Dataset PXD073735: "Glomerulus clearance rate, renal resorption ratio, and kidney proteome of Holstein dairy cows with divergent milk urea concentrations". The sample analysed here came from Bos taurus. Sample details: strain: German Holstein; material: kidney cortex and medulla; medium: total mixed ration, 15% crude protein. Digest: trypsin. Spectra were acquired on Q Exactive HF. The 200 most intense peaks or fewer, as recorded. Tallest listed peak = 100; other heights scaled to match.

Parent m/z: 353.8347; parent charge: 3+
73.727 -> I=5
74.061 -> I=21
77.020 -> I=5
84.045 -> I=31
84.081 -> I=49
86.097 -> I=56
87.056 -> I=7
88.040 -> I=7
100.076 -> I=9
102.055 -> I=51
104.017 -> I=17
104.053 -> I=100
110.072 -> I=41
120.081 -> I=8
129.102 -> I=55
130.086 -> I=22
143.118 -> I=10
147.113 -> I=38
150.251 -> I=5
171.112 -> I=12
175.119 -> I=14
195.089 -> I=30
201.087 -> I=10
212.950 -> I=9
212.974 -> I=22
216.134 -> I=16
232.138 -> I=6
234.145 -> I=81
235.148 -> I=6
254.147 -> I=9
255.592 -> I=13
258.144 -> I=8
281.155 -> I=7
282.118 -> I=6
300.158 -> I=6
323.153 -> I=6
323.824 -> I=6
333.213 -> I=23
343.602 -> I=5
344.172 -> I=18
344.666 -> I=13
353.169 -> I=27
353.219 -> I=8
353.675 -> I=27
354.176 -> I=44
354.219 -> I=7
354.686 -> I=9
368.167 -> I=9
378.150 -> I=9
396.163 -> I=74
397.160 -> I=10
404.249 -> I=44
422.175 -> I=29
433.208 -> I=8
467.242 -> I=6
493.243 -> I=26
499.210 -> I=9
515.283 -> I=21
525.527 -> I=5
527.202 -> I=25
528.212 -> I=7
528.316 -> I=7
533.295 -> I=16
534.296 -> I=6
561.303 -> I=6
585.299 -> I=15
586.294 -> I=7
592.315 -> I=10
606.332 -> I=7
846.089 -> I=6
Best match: HGSNMEAVSK (0.99)
Modifications: none
Elemental formula: C42H70N14O16S
Calculated mass: 1058.4815 Da
Matched intensity: 64%
Bonds covered: 8 of 9
Protein match: Acetyl-CoA acetyltransferase 2 (ACAT2, Q17QI3)
Position in protein: 224-233
Species: Bos taurus
Observed mass: 1058.482 Da
Residues whose order the peaks leave open: H1-G2
Fragment ions: 104.053 is immonium M; 234.145 is y2; 396.163 is b4; 129.102 is y1-H2O; 102.055 is immonium E; 84.081 is immonium K-NH3; 404.249 is y4; 110.072 is immonium H; 147.113 is y1; 84.045 is immonium E-H2O; 195.089 is b2; 527.202 is b5; 333.213 is y3; 130.086 is y1-NH3; 74.061 is y1²⁺; 515.283 is y5-H2O; 533.295 is y5; 216.134 is y2-H2O; 255.592 is b5-NH3²⁺; 171.112 is internal-AV; 143.118 is internal-AV-CO; 201.087 is internal-EA; 499.210 is a5; 378.150 is b4-H2O; 368.167 is a4; 258.144 is y5-H2O²⁺; 433.208 is y8²⁺; 87.056 is immonium N; 235.148 is y2 iso1; 282.118 is b3; 300.158 is internal-EAV; 534.296 is y5 iso1